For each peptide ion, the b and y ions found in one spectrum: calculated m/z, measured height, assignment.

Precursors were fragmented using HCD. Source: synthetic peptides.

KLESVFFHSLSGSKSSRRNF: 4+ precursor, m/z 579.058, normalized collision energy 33
(971.998, 119) y17^2
(928.482, 45) y16^2
(878.948, 209) y15^2
(851.466, 119) b7
(805.413, 269) y14^2
(766.395, 60) y6
(731.879, 478) y13^2
(729.043, 284) y19^3
(704.398, 75) b6
(691.348, 313) y18^3
(679.363, 60) y5
(663.350, 1000) y12^2
(648.334, 269) y17^3
(638.340, 30) b11^2
(619.834, 328) y11^2
(619.324, 90) y16^3
(586.301, 179) y15^3
(563.292, 239) y10^2
(557.329, 45) b5
(538.282, 209) b9^2
(537.278, 134) y14^3
(519.776, 45) y9^2
(494.766, 105) b8^2
(488.255, 373) y13^3
(279.168, 15) b5^2
(242.186, 90) b2
(166.086, 687) y1

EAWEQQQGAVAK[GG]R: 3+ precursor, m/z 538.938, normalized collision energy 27
(1028.443, 60) b9
(971.538, 50) y8
(957.406, 70) b8
(843.480, 190) y7
(772.326, 80) b6
(743.381, 30) y12^2
(715.421, 790) y6
(707.863, 160) y11^2
(658.399, 250) y5
(644.267, 60) b5
(614.823, 130) y10^2
(587.362, 810) y4
(550.302, 80) y9^2
(516.209, 60) b4
(488.294, 1000) y3
(486.273, 100) y8^2
(422.243, 40) y7^2
(417.257, 220) y2
(387.166, 100) b3
(358.214, 70) y6^2
(329.703, 30) y5^2
(294.185, 180) y4^2
(244.651, 40) y3^2
(201.087, 60) b2
(175.119, 90) y1

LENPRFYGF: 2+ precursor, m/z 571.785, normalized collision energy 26
(1029.479, 190) y8
(977.484, 140) b8
(920.462, 170) b7
(900.436, 1000) y7
(786.393, 560) y6
(757.399, 40) b6
(689.341, 40) y5
(610.331, 30) b5
(515.243, 20) y8^2
(489.246, 50) b8^2
(460.735, 30) b7^2
(454.230, 20) b4
(450.722, 110) y7^2
(393.700, 20) y6^2
(386.171, 20) y3
(357.177, 140) b3
(243.134, 490) b2
(223.108, 170) y2
(166.086, 220) y1